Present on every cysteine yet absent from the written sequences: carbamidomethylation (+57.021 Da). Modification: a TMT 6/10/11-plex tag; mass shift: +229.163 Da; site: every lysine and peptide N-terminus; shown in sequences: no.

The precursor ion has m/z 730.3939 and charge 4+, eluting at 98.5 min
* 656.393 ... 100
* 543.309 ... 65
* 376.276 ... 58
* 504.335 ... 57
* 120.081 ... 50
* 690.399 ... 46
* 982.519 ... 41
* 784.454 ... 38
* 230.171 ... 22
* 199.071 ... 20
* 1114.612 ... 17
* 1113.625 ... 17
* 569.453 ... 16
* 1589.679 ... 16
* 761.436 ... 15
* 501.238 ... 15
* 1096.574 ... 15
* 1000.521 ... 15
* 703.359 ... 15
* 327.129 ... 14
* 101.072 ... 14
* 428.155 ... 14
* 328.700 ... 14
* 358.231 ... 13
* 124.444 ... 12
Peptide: QQGIQESLIQSDAQALFAAGEQK
Estimated probability: 0.90
Modified residues: only the fixed ones
Monoisotopic mass: 2917.5551 Da
Error: -2.9 ppm
Explained intensity: 74%
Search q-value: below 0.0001
Labelled peaks: 376.276 = y1, 504.335 = y2, 690.399 = y4, 761.436 = y5, 358.231 = b1, 543.309 = b3, 656.393 = b4, 784.454 = b5, 1000.521 = b7, 982.519 = b7-H2O, 101.072 = Imm-Q, 120.081 = Imm-F, 230.171 = tag ion

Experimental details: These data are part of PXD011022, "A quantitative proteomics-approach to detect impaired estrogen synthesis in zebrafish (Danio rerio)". The origin of the sample is Danio rerio. Sample details: material: testis; time: 21 days exposure. For digestion, trypsin was used. Acquisition instrument: Q Exactive.